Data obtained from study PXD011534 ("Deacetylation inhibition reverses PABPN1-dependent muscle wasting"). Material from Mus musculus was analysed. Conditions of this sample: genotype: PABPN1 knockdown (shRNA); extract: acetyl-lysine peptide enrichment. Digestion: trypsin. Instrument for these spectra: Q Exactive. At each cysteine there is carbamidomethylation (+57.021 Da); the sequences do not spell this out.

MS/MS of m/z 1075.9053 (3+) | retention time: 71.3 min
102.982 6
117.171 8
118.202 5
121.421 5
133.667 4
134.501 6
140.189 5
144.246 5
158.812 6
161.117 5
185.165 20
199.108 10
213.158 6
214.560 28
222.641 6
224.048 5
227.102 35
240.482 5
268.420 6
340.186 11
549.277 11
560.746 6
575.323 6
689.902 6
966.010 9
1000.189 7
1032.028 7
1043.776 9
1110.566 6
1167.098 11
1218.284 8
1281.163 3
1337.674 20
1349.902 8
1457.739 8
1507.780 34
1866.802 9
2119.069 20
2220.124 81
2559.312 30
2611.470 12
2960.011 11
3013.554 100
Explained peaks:
* 549.277 = y4
* 1457.739 = y13
* 966.010 = y17²⁺
* 2119.069 = y19
* 2220.124 = y20
* 1110.566 = y20²⁺
* 1167.098 = y21²⁺
* 1337.674 = y24²⁺
* 3013.554 = y27
* 213.158 = b2
* 185.165 = a2
* 199.108 = int(PT)
* 227.102 = int(PE)
* 340.186 = int(IPE)
Peptide call: VIPELNGK[Acetyl]LTGMAFRVPTPNVSVVDLTCR - 90%
Modifications: acetylation on K8
Calculated monoisotopic mass: 3224.7050 Da
Mass error: -3.4 ppm
Share of listed intensity explained: 57%
Backbone bonds with an ion: 8 of 28
Observed mass: 3224.694 Da
Order taken from the database: V1-I2, P3-L5, N6-K8, G11-M12, A13-V16, P17-D25, L26-R29